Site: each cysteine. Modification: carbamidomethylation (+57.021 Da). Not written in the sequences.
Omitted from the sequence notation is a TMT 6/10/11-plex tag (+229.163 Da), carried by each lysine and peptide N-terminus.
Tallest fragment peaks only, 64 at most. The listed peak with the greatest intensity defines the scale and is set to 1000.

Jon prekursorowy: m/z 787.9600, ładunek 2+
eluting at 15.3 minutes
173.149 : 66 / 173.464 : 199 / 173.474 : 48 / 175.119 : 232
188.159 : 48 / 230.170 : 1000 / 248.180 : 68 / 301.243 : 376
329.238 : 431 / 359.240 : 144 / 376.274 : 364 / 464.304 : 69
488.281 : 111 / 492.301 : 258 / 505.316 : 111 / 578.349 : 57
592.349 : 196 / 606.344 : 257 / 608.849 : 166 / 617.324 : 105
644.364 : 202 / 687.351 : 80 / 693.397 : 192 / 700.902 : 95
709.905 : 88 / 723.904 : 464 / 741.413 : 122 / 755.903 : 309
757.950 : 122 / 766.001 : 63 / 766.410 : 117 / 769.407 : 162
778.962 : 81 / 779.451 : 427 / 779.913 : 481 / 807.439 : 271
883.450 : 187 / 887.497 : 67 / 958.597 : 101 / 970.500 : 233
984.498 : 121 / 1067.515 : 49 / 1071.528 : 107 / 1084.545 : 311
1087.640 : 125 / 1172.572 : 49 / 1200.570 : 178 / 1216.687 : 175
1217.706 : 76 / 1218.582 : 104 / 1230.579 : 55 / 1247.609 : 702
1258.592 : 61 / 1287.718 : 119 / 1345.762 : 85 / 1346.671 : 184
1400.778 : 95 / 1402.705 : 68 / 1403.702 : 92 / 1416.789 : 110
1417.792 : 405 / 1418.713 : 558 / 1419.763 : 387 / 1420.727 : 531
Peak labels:
175.119	y1+
359.240	y3+
488.281	y4+
617.324	y5+
958.597	b4+
1087.640	b5+
1216.687	b6+
608.849	b6++
1287.718	b7+
644.364	b7++
700.902	b8++
778.962	precursor-H2O++
779.451	precursor-NH3++
230.170	intact tag
Top hit: EKLEEEALR (prob. 0.99)
PTMs: only the fixed ones; Mass error: -1.7 ppm; Bonds covered: 5 of 8; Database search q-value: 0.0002; Measured neutral mass: 1573.905 Da; Order not fixed by the main ion series: E1-E4
Further peaks fit a co-eluting peptide: VYNYNTSEK (2+, m/z 788.42): y1+ 376.274, b2+ 492.301, y2+ 505.316, y3+ 592.349, b3+ 606.344, y4+ 693.397, b4+ 769.407, y5+ 807.439, b5+ 883.450, y6+ 970.500, b6+ 984.498, b7+ 1071.528, y7+ 1084.545, b8+ 1200.570, y8+ 1247.609

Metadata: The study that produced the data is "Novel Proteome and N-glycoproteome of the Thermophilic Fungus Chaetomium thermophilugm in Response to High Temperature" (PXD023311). Material from Thermochaetoides thermophila was analysed. The sample: strain: CGMCC 3.17990; material: mycelium; medium: CCM medium; time: 3 days growth; temperature: 30, 50 and 55 °C mixed in one TMT set; fraction: 3. The peptides come from proteins digested with trypsin. MS2 spectra: HCD, acquired on Q Exactive Plus.